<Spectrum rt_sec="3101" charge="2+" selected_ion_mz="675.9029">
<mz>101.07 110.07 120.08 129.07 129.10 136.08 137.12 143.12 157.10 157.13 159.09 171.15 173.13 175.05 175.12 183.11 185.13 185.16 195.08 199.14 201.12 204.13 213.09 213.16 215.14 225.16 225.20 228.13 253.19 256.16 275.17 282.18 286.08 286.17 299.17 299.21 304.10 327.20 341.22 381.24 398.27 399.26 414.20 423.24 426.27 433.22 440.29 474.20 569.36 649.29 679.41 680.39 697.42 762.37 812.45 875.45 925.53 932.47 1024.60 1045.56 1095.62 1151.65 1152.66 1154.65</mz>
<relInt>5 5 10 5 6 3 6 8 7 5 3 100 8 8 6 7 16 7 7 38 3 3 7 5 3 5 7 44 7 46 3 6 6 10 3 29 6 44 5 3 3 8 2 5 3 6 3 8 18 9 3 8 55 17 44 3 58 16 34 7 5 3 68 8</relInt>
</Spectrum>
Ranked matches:
  VVGAVIDQGLITR[Label:13C(6)15N(4)]: very strong
Mods: a heavy SILAC label on R13 | Molecular formula: C53[13C]6H105N13[15N]4O18 | Calculated mass: 1349.7906 Da | Intensity explained: 75% | Bonds covered: 10 of 12 | Source protein: Uncharacterized protein C11orf98 (C11orf98, E9PRG8) | Observed mass: 1349.791 Da
Labelled peaks: y(1) (185.13), y(2) (286.17), y(3) (399.26), y(5) (569.36), y(6) (697.42), y(7) (812.45), y(8) (925.53), y(9) (1024.60), y(11) (1152.66), b(2) (199.14), b(3) (256.16), b(4) (327.20), b(5) (426.27), y(6)-H2O (679.41), y(6)-NH3 (680.39), a(2) (171.15), a(4) (299.21), a(5) (398.27), int. GA (129.07), int. VG-CO (129.10), int. VG (157.10), int. VI-CO (185.16), int. VI (213.16), int. IT (215.14), int. VGA (228.13), int. QGL (299.17), int. GAVI (341.22), int. IDQG (414.20), Q immonium (101.07)

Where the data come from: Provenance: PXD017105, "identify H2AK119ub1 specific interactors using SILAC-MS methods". Sampled organism(s): Homo sapiens. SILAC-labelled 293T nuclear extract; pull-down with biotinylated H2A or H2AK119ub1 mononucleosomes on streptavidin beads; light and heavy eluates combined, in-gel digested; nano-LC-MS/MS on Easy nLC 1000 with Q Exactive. Cleaved with trypsin. The mass spectrometer used was Q Exactive, with HCD as the fragmentation method.